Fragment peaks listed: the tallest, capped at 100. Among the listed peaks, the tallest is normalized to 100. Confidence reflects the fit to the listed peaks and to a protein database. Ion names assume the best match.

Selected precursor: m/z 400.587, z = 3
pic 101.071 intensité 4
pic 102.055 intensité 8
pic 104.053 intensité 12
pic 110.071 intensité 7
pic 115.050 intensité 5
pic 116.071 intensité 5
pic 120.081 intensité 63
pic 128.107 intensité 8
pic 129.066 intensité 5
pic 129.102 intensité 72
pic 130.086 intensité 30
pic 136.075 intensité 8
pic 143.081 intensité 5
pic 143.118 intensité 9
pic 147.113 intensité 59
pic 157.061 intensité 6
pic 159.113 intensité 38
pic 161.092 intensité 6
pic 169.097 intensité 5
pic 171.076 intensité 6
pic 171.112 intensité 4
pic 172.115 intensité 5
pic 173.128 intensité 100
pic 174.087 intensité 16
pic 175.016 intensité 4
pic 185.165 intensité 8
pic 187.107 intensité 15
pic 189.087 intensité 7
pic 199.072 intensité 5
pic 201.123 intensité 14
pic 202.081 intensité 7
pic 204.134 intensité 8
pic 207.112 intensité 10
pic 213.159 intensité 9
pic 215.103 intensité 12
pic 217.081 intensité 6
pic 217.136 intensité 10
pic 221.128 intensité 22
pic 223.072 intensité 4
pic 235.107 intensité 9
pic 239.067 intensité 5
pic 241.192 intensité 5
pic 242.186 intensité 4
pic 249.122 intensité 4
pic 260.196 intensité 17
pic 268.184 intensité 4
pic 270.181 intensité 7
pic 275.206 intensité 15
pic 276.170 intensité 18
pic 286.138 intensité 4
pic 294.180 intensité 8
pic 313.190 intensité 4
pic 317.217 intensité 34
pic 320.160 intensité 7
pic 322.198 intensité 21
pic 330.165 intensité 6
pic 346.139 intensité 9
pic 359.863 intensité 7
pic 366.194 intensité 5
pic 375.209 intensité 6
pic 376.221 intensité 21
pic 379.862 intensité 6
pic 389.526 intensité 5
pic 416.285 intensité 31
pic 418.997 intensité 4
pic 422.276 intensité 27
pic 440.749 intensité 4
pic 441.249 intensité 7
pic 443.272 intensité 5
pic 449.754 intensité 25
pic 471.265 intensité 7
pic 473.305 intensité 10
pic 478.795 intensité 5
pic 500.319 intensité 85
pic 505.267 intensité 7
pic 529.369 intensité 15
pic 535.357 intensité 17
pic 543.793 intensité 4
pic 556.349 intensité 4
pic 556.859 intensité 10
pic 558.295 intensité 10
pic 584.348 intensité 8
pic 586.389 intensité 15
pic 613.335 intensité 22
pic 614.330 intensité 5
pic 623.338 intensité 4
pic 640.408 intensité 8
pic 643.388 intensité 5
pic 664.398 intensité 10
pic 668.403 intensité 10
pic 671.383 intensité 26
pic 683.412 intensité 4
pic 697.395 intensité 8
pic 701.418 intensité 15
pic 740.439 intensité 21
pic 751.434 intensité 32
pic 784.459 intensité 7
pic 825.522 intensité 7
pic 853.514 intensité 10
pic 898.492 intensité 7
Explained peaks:
147.11 y1
260.20 y2
317.22 y3
159.11 y3^2
416.29 y4
529.37 y5
500.32 y9^2
556.86 y10^2
201.12 b2
471.27 b4
558.30 b5
671.38 b6
784.46 b7
129.10 y1-H2O
130.09 y1-NH3
242.19 y2-H2O
173.13 a2
443.27 a4
643.39 a6
270.18 internal IVG
Likeliest peptide: SINRSLIVGLK
Confidence: almost certain, 99%
Lower-ranked matches: none found
Modified residues: none; Elemental formula: C53H98N16O15; Calculated mass: 1198.7398 Da; Bonds covered: 9 of 10; Protein: Protein-glutamine gamma-glutamyltransferase 2 (TGM2, P21980); Residues: 415-425; Observed mass: 1198.739 Da; Stretches of unproven order: N3-R4
Probable co-eluting peptide: NSTFSEIFKK, charge 3, m/z 400.88; its peaks: b2 202.08, y2 275.21, y3 422.28, y4 535.36, y5 664.40, y6 751.43

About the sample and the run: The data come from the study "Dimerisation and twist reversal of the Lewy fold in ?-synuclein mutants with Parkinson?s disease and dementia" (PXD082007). Sample organism: Homo sapiens. Experimental condition: material: brain; extract: sarkosyl-insoluble fraction; method: label-free LC-MS/MS, Q Exactive Plus. Digestion protease: trypsin. These are HCD spectra.